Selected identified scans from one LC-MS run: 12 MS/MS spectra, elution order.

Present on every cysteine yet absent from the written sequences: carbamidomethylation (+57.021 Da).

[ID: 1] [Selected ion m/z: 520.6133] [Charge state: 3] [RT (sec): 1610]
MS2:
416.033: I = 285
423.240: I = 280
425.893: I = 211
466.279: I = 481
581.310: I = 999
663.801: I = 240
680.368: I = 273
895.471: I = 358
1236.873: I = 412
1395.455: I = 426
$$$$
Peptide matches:
1. SVVHEIGSAVDYRK: 90%
Formula: C68H110N20O22 | Theoretical neutral mass: 1558.8104 Da | Bonds covered: 5 of 13 | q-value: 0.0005
Fragment ions:
  423.240 b4
  466.279 y3
  581.310 y4
  680.368 y5
  895.471 y8

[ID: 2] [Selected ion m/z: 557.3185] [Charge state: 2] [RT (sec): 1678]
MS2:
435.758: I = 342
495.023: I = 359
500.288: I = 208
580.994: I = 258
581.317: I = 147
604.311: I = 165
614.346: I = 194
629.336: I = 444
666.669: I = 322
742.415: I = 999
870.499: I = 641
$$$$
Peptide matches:
1. SGVKLEIPDR: 90%
Formula: C48H84N14O16 | Theoretical neutral mass: 1112.6190 Da | Bonds covered: 4 of 9 | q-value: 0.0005
Fragment ions:
  435.758 y7 2+
  500.288 y4
  614.346 b6
  629.336 y5
  742.415 y6
  870.499 y7

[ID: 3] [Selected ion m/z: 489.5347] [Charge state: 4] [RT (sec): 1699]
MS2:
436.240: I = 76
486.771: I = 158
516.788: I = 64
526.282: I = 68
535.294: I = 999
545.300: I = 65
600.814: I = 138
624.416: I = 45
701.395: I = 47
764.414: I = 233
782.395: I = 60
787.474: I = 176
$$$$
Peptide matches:
1. ISVKPVYVPTSPNRELR: 90%
Formula: C88H147N25O25 | Theoretical neutral mass: 1954.1000 Da | Bonds covered: 6 of 16 | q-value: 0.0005
Fragment ions:
  436.240 y7 2+
  486.771 y8 2+
  526.282 y9-H2O 2+
  535.294 y9 2+
  624.416 b6
  764.414 y13 2+
  787.474 b7

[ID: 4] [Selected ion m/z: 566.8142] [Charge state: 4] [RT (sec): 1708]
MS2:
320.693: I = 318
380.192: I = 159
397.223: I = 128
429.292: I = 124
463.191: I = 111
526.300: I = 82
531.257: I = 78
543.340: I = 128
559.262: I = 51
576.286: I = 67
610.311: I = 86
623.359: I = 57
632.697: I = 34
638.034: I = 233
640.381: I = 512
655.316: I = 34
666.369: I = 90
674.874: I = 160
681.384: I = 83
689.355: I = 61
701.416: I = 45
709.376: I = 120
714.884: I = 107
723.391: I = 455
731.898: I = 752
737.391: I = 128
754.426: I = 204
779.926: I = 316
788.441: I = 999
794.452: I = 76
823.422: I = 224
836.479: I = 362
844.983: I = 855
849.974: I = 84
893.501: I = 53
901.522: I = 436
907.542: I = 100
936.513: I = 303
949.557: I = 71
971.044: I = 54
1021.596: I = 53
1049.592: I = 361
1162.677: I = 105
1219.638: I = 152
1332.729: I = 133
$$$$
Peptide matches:
1. GYNQILLNARPNGVNPNGKPK: 90%
Formula: C99H162N32O29 | Theoretical neutral mass: 2263.2185 Da | Bonds covered: 7 of 20 | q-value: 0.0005
Fragment ions:
  320.693 y6 2+
  397.223 int(PNGK)
  463.191 b4
  526.300 y5-NH3
  576.286 b5
  623.359 y6-NH3
  640.381 y6
  666.369 y13-NH3 2+
  674.874 y13 2+
  689.355 b6
  723.391 y14-NH3 2+
  731.898 y14 2+
  737.391 y7-NH3
  754.426 y7
  779.926 y15-NH3 2+
  788.441 y15 2+
  844.983 y16 2+
  901.522 y17 2+

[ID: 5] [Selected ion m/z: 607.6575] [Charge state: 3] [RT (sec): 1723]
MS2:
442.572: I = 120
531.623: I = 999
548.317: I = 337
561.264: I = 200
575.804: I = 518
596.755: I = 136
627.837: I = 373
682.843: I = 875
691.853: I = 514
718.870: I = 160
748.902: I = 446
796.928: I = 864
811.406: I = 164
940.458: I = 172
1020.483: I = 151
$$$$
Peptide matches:
1. EVPIQSVKEHLQEER: 90%
Formula: C78H129N23O27 | Theoretical neutral mass: 1819.9428 Da | Bonds covered: 6 of 14 | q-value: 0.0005
Fragment ions:
  531.623 y13 3+
  561.264 y4
  575.804 y9-NH3 2+
  627.837 y10 2+
  682.843 y11-H2O 2+
  691.853 y11 2+
  796.928 y13 2+
  811.406 y6
  940.458 y7

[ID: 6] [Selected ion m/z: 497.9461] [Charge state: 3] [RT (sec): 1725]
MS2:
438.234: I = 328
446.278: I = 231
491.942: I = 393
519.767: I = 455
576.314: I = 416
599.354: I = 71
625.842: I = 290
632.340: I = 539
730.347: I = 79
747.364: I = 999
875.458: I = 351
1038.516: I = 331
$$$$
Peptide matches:
1. QIVLYKDGEGTLR: 99%
Formula: C66H110N18O21 | Theoretical neutral mass: 1490.8093 Da | Bonds covered: 7 of 12 | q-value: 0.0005
Fragment ions:
  438.234 y8 2+
  446.278 y4
  491.942 prec-H2O 3+
  519.767 y9 2+
  576.314 y10 2+
  599.354 b5-H2O
  625.842 y11 2+
  632.340 y6
  730.347 y7-NH3
  747.364 y7
  875.458 y8
  1038.516 y9

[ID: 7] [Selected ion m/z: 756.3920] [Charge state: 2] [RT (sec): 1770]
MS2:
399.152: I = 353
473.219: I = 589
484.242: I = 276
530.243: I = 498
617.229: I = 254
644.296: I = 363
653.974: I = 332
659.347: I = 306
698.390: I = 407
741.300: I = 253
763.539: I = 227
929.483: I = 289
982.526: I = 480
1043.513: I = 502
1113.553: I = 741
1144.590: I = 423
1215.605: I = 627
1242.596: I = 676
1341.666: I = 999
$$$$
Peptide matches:
1. AVVENKNINGPEDL: 90%
Formula: C64H106N18O24 | Theoretical neutral mass: 1510.7627 Da | Bonds covered: 6 of 13 | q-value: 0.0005
Fragment ions:
  399.152 int(GPED)
  473.219 y4
  530.243 y5
  644.296 y6
  982.526 b9
  1113.553 y10
  1242.596 y11
  1341.666 y12

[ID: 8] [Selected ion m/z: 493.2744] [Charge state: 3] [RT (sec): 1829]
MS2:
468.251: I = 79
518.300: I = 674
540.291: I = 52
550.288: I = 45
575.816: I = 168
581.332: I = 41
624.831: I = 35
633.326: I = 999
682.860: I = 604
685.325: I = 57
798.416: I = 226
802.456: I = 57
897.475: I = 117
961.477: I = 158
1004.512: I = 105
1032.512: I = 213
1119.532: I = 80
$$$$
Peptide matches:
1. LVDDVRQALYASK: 99%
Formula: C65H108N18O21 | Theoretical neutral mass: 1476.7936 Da | Bonds covered: 6 of 12 | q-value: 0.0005
Fragment ions:
  468.251 y4
  518.300 y9 2+
  575.816 y10 2+
  581.332 y5
  633.326 y11 2+
  682.860 y12 2+
  897.475 b8

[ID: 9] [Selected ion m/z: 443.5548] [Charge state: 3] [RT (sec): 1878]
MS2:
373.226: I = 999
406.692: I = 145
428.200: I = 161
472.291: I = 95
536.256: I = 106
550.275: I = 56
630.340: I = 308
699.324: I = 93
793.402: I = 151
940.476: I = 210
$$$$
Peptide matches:
1. MEKFYWAPTR: 90%
Formula: C63H89N15O15S | Theoretical neutral mass: 1327.6383 Da | Bonds covered: 4 of 9 | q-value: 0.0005
Fragment ions:
  373.226 y3
  536.256 b4
  630.340 y5
  699.324 b5
  793.402 y6
  940.476 y7

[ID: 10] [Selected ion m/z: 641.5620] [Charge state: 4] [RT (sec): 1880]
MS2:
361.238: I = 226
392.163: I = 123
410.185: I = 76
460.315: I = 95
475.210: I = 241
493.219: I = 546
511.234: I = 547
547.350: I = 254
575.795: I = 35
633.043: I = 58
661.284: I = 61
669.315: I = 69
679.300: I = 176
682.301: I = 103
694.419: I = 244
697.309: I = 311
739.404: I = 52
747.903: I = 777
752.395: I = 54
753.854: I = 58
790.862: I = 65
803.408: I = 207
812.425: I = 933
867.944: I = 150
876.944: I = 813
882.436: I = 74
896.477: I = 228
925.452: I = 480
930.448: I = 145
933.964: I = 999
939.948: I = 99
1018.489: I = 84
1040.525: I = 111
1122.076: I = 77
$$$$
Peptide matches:
1. HGQSTWNEEGRIQGSSDFSVLTK: 99%
Formula: C109H167N33O39 | Theoretical neutral mass: 2562.2099 Da | Bonds covered: 12 of 22 | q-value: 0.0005
Fragment ions:
  392.163 b4-H2O
  410.185 b4
  460.315 y4
  493.219 b5-H2O
  511.234 b5
  547.350 y5
  575.795 y11-H2O 2+
  669.315 a6
  679.300 b6-H2O
  694.419 y6
  697.309 b6
  747.903 y14 2+
  753.854 b13-NH3 2+
  790.862 b14 2+
  803.408 y15-H2O 2+
  812.425 y15 2+
  867.944 y16-H2O 2+
  876.944 y16 2+
  896.477 y8
  925.452 y17-NH3 2+
  933.964 y17 2+
  1018.489 y18-NH3 2+
  1040.525 y10

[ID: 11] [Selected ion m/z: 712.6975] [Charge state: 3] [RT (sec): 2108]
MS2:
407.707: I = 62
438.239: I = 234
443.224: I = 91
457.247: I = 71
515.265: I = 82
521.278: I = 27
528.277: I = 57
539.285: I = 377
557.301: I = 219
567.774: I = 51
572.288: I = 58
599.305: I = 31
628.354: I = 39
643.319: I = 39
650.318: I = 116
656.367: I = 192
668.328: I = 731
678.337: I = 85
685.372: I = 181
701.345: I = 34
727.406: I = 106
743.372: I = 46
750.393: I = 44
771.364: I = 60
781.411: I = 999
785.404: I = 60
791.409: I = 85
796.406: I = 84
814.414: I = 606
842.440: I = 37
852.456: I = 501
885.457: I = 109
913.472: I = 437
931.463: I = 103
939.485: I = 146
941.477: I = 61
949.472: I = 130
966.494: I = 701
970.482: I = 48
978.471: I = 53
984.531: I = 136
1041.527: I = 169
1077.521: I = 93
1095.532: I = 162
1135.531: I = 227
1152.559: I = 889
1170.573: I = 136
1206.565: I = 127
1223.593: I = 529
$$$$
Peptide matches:
1. AWKEGIEVAGENALETYGAK: 99%
Formula: C95H146N24O32 | Theoretical neutral mass: 2135.0535 Da | Bonds covered: 14 of 19 | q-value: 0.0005
Fragment ions:
  407.707 b7 2+
  438.239 y4
  457.247 b8 2+
  515.265 b4
  521.278 b10 2+
  539.285 y5
  567.774 y11-H2O 2+
  572.288 b5
  650.318 y6-H2O
  668.328 y6
  678.337 b13 2+
  685.372 b6
  781.411 y7
  796.406 b7-H2O
  814.414 b7
  852.456 y8
  913.472 b8
  931.463 b17 2+
  949.472 y9-NH3
  966.494 y9
  984.531 b9
  1041.527 b10
  1077.521 y10-H2O
  1095.532 y10
  1135.531 y11-NH3
  1152.559 y11
  1170.573 b11
  1206.565 y12-NH3
  1223.593 y12

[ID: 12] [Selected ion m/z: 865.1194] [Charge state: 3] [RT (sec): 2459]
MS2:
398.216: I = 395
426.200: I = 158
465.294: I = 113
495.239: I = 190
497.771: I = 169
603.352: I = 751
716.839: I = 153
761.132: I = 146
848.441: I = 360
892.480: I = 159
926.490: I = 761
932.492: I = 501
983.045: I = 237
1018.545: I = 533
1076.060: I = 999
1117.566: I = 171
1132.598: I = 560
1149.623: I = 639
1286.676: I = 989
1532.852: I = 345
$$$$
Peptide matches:
1. SGNALDALGVYFVHGSLTTSPPVYK: 90%
Formula: C119H181N29O36 | Theoretical neutral mass: 2592.3224 Da | Bonds covered: 9 of 24 | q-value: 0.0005
Fragment ions:
  426.200 b5-NH3
  603.352 y5
  848.441 y15 2+
  892.480 y8
  926.490 y17 2+
  1018.545 y19 2+
  1076.060 y20 2+
  1132.598 y21 2+
  1149.623 y11
  1286.676 y12

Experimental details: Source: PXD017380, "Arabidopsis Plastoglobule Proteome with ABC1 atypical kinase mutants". Sample from Arabidopsis thaliana. Sample details: strain: Col-0; time: 2.5 weeks growth; medium: soil, 16 hour photoperiod. The digestion used trypsin. Recorded on Q Exactive.